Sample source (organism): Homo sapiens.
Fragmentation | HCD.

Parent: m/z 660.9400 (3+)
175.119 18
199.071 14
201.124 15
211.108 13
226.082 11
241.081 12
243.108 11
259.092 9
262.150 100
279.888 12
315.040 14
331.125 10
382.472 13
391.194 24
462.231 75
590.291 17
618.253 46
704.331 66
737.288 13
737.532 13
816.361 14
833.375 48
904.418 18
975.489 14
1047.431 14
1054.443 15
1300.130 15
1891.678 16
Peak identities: {"175.12": "y1 +R", "262.15": "y2 +S", "391.19": "y3 +E", "462.23": "y4 +A", "590.29": "y5 +Q", "704.33": "y6 +N", "833.38": "y7 +E", "904.42": "y8 +A", "211.11": "b2-H2O", "201.12": "a2", "241.08": "EE-H2O internal", "243.11": "NQ internal", "259.09": "EE internal", "331.13": "SEN internal"}
Top hit: EVSENMEEEAENQAESR, 99%
Mods: none; Chemical formula: C76H121N23O37S; Calculated monoisotopic mass: 1979.8014 Da; Error: -1.7 ppm; Matched intensity: 66%; Backbone bonds with an ion: 8 of 16; Species: Homo sapiens; Measured neutral mass: 1979.798 Da